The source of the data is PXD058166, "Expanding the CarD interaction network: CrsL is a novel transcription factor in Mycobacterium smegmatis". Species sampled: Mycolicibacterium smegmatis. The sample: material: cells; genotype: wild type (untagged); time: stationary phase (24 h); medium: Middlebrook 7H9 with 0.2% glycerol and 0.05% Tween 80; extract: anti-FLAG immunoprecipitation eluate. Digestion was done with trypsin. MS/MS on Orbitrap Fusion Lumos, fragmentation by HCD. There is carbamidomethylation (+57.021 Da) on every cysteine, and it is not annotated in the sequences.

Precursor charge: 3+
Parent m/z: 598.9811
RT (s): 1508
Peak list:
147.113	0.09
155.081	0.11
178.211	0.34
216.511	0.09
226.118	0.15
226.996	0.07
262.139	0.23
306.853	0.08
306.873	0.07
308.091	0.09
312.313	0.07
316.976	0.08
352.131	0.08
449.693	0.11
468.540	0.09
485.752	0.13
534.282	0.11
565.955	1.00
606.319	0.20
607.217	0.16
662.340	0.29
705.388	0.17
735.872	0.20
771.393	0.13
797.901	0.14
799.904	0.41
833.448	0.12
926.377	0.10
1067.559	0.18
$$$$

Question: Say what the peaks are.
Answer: 606.319 is y6 | 705.388 is y7 | 833.448 is y8 | 485.752 is y9(2+) | 1067.559 is y10 | 534.282 is y10(2+) | 662.340 is y13(2+) | 735.872 is y14(2+) | 771.393 is y15(2+) | 799.904 is y16(2+) | 565.955 is y17(3+) | 226.118 is PGA internal

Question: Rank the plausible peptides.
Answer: VPGAFGQAPHQVSASVSR
Assignment confidence: 99%